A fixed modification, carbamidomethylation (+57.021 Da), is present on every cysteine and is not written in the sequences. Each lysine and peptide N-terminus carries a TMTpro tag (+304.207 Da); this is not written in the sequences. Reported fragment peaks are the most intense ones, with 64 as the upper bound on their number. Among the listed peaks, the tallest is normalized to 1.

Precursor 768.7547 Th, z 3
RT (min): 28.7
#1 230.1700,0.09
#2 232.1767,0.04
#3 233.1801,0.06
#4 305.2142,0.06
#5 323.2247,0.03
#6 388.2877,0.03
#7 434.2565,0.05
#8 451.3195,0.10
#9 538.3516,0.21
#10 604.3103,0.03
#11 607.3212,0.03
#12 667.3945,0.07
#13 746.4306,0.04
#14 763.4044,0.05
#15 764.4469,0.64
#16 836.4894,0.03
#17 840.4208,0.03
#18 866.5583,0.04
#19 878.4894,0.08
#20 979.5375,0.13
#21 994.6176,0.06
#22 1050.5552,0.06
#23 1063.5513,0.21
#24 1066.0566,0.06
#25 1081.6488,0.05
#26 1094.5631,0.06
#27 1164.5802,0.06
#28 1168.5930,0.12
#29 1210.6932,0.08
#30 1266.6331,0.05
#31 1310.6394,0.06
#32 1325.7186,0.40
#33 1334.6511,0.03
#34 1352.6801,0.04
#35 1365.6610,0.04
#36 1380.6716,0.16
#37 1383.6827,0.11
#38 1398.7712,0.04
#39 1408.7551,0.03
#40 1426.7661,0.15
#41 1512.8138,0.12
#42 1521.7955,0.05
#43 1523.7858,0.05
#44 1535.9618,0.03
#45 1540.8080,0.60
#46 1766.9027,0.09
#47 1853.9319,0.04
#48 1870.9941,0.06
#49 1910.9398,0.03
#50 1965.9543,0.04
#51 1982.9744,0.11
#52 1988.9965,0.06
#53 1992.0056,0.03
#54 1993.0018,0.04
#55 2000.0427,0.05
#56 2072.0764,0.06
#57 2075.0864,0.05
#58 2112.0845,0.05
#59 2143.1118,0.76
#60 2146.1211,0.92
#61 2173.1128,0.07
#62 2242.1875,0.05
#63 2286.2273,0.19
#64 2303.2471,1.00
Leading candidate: EKQSEDTNPESK (99%)
Theoretical neutral mass: 2303.2427 Da
Error: -0.2 ppm
Backbone bonds with an ion: 11 of 11
Labelled peaks: tag ion at 305.2142, b(1) at 434.2565, y(1) at 451.3195, y(2) at 538.3516, y(3) at 667.3945, y(4)-H2O at 746.4306, y(4) at 764.4469, b(2) at 866.5583, y(5) at 878.4894, y(6) at 979.5375, b(3) at 994.6176, b(4) at 1081.6488, y(7) at 1094.5631, b(5) at 1210.6932, y(9) at 1310.6394, b(6) at 1325.7186, a(7) at 1398.7712, b(7)-H2O at 1408.7551, b(7) at 1426.7661, a(8) at 1512.8138, b(8)-NH3 at 1523.7858, b(8) at 1540.8080, b(10) at 1766.9027, b(11) at 1853.9319, y(11) at 1870.9941

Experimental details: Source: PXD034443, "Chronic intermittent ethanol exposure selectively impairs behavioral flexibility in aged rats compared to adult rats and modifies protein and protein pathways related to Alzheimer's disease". Organism: Rattus norvegicus. Conditions of this sample: material: hippocampus; time: aged (70 weeks old at start); tmt mix: ethanol gavage and water gavage rats; fraction: 19. Protease: trypsin. Instrument | Q Exactive HF.